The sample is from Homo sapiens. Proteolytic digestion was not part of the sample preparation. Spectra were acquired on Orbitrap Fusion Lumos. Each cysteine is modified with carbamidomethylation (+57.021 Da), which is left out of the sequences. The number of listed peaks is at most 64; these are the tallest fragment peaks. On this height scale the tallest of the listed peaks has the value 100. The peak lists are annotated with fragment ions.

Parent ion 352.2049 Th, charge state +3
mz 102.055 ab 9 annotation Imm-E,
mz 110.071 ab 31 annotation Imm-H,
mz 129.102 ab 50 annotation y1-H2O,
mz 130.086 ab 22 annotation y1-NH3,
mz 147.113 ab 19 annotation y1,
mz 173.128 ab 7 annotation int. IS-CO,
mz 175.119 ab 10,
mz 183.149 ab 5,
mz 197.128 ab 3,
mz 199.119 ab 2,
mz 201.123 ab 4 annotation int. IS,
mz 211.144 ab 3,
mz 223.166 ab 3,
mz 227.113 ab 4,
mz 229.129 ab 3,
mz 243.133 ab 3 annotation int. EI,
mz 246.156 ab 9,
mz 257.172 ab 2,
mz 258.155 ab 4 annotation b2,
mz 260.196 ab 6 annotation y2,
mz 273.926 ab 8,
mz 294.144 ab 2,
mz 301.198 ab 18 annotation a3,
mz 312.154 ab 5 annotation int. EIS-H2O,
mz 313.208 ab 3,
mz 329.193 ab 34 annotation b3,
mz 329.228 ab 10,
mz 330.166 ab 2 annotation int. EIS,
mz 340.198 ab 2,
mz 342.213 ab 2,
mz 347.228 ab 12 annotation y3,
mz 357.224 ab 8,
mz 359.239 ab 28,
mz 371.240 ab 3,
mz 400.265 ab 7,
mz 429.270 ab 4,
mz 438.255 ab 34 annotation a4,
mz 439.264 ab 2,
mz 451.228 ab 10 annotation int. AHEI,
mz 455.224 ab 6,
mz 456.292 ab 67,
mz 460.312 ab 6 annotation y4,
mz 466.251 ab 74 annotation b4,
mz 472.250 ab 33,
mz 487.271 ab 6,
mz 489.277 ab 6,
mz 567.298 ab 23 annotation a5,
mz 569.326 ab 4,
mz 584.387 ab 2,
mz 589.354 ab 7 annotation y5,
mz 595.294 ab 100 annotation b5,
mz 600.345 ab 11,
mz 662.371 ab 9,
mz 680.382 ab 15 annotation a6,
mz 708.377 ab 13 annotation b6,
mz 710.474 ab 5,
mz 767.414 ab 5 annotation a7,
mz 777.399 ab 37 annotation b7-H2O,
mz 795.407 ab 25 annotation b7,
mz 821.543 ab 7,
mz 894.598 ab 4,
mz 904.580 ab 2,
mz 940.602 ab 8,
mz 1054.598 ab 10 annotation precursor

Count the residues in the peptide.
The peptide is 9 residues long.

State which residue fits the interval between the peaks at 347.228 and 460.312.
They sit 113.084 apart, and that matches leucine or isoleucine (L/I) (residue mass 113.084).

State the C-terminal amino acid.
Lysine [K].

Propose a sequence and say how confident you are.
RTAHEISLK - 0.99

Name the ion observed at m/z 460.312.
mz=460.312; ion=y4; description=the last 4 residues (ISLK), charge 1+